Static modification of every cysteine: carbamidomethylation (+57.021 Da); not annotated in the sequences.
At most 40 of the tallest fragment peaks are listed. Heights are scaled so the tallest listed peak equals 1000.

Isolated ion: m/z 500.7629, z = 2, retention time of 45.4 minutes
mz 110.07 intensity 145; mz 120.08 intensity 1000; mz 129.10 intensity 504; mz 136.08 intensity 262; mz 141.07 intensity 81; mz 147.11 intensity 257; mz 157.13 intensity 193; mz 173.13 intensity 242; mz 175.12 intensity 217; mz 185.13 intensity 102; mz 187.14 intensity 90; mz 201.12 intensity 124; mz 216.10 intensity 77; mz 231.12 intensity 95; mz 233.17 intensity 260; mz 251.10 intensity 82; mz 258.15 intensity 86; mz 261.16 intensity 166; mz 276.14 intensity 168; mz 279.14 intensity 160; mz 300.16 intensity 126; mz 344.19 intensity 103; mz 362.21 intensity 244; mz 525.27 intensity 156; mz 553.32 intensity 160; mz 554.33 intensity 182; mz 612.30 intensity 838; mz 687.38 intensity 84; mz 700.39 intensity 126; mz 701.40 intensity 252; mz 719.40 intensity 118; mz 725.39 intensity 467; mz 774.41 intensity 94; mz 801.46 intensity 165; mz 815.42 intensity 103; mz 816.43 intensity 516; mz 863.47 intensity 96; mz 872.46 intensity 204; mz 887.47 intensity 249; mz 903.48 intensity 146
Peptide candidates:
  GAFLSYSQK	firm, 99%
PTMs: none | Theoretical neutral mass: 999.5025 Da | Precursor mass error: +8.7 ppm | Share of listed intensity explained: 55% | Bond coverage: 6 of 8 | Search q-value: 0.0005 | Protein match: DNA-directed RNA polymerase I subunit RPA1 (POLR1A, O95602) | Protein positions: 1087-1095 | Precursor neutral mass: 999.511 Da
What each peak is: {"147.11": "y1", "362.21": "y3", "525.27": "y4", "612.30": "y5", "725.39": "y6", "872.46": "y7", "276.14": "b3", "129.10": "y1-H2O", "258.15": "y2-NH3", "344.19": "y3-H2O", "173.13": "int. LS-CO", "201.12": "int. LS", "216.10": "int. SQ", "251.10": "int. SY", "120.08": "F immonium", "136.08": "Y immonium"}

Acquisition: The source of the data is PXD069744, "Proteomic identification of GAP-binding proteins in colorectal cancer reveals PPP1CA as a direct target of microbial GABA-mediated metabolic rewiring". Sample: Homo sapiens. Digest: trypsin. Spectra were recorded on Orbitrap Fusion Lumos using HCD fragmentation.